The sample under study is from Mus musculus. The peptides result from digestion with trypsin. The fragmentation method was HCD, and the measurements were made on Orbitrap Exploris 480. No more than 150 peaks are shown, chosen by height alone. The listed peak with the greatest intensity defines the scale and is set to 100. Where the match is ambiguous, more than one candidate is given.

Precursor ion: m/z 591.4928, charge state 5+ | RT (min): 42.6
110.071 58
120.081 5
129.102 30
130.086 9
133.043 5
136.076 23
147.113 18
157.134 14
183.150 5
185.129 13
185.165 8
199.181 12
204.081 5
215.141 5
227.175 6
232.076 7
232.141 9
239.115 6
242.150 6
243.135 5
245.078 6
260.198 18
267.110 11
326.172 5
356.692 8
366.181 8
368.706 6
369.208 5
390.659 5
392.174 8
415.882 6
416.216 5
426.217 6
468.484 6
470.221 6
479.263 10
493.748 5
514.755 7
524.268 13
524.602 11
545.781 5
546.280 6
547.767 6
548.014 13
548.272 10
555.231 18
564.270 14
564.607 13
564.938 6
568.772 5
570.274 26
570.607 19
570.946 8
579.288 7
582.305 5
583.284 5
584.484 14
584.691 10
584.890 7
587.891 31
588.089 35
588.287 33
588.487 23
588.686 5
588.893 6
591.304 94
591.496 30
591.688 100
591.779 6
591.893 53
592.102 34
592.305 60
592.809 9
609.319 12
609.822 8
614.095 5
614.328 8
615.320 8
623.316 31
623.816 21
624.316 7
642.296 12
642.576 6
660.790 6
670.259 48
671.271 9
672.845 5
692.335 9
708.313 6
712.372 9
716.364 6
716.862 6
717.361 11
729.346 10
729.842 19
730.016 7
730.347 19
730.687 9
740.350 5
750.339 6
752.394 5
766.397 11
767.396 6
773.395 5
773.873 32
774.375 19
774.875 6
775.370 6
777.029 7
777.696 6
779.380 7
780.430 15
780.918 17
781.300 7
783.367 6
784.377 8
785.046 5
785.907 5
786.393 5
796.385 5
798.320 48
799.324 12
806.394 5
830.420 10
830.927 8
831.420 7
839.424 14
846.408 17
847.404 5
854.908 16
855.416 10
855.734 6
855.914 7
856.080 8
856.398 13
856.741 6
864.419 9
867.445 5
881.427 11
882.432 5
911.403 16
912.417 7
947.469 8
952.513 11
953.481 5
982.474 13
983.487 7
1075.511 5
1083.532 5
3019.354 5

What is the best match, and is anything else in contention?
HEVLKEN[Deamidated]GVTHPIDYHTTDYVDEIK
Assignment confidence: 98%

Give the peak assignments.
147.113 -> y1, 260.198 -> y2, 766.397 -> y6, 881.427 -> y7, 982.474 -> y8, 1083.532 -> y9, 692.335 -> y11++, 806.394 -> y13++, 854.908 -> y14++, 570.274 -> y14+++, 267.110 -> b2, 366.181 -> b3, 479.263 -> b4, 368.706 -> b6++, 426.217 -> b7++, 623.316 -> b11++, 415.882 -> b11+++, 785.907 -> b14++, 524.268 -> b14+++, 730.016 -> b19+++, 784.377 -> b20+++, 855.734 -> b22+++, 129.102 -> y1-H2O, 130.086 -> y1-NH3, 545.781 -> b10-H2O++, 546.280 -> b10-NH3++, 239.115 -> a2, 587.891 -> precursor-H2O^5, 588.089 -> precursor-NH3^5, 591.496 -> precursor^5, 326.172 -> int PID, 110.071 -> imm. H, 136.076 -> imm. Y, 369.208 -> b6++ isotope, 416.216 -> b11+++ isotope, 524.602 -> b14+++ isotope, 570.607 -> y14+++ isotope, 570.946 -> y14+++ 2nd isotope, 588.287 -> precursor-NH3^5 isotope, 588.487 -> precursor-NH3^5 2nd isotope, 588.686 -> precursor-NH3^5 3rd isotope, 623.816 -> b11++ isotope, 624.316 -> b11++ 2nd isotope, 767.396 -> y6 isotope, 855.416 -> y14++ isotope, 855.914 -> y14++ 2nd isotope, 882.432 -> y7 isotope

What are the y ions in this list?
y1, y2, y6, y7, y8, y9, y11, y13 and y14.

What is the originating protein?
Synaptic vesicle membrane protein VAT-1 homolog (Vat1, Q62465), residues 239 to 263.

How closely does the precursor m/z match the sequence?
Against the calculated m/z of 591.4901, the error is +4.6 ppm.

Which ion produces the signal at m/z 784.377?
That's b20+++ at m/z 784.377, in other words the first 20 residues (HEVLKENGVTHPIDYHTTDY), charge 3+.